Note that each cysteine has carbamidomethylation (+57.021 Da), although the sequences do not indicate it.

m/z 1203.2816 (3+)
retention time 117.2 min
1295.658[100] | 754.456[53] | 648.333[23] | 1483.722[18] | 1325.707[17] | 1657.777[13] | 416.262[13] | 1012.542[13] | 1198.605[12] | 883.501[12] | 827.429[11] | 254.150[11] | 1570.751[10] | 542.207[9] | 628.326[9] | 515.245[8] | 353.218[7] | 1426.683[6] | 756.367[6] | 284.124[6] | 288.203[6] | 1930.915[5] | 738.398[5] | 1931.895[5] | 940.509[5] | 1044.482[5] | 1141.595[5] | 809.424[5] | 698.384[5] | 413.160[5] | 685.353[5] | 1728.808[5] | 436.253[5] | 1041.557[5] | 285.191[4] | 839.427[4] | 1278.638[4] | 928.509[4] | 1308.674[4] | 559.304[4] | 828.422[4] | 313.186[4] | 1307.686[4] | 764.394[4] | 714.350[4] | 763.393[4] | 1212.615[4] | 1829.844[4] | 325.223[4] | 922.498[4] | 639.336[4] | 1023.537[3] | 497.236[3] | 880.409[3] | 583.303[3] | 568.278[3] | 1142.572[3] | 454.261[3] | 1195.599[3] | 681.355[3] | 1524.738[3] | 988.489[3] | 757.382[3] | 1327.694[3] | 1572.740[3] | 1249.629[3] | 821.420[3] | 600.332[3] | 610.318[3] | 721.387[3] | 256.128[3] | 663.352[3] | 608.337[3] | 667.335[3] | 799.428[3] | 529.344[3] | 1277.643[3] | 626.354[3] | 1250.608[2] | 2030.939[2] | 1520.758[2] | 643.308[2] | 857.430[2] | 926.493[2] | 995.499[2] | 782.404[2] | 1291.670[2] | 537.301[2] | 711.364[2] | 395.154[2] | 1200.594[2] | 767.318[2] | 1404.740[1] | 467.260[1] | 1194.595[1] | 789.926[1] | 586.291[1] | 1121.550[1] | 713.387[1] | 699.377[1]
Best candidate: AAGISDIGAALTGNLPGVVTTASSGMPGEEEPQIQIR, 0.99
Modifications: none
Elemental formula: C153H255N43O55S
Calculated mass: 3606.8199 Da
Precursor error: +0.8 ppm
Share of listed intensity explained: 72%
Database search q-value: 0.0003
Neutral mass: 3606.823 Da
What each peak is: 288.203: y2 +IR | 416.262: y3 +Q | 529.344: y4 +I | 754.456: y6 +PQ | 883.501: y7 +E | 1012.542: y8 +E | 1141.595: y9 +E | 1198.605: y10 +G | 1295.658: y11 +P | 648.333: y11^2+ | 1426.683: y12 +M | 1483.722: y13 +G | 1570.751: y14 +S | 1657.777: y15 +S | 1728.808: y16 +A | 1930.915: y18 +TT | 313.186: b4 | 515.245: b6 +SD | 628.326: b7 +I | 685.353: b8 +G | 827.429: b10 +AA | 940.509: b11 +L | 1041.557: b12 +T | 1212.615: b14 +GN | 1325.707: b15 +L | 1277.643: y11-H2O | 1278.638: y11-NH3 | 497.236: b6-H2O | 610.318: b7-H2O | 667.335: b8-H2O | 922.498: b11-H2O | 1023.537: b12-H2O | 1195.599: b14-NH3 | 1307.686: b15-H2O | 1308.674: b15-NH3 | 1404.740: b16-H2O | 285.191: a4 | 600.332: a7 | 799.428: a10 | 254.150: internal PGV | 284.124: internal PGE | 353.218: internal PGVV | 467.260: internal PQIQ | 542.207: internal PGEEE

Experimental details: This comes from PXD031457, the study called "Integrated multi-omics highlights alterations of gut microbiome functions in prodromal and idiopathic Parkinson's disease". The sample: organism: human gut metagenome; material: feces. The protease here was trypsin. MS/MS acquired on Q Exactive HF.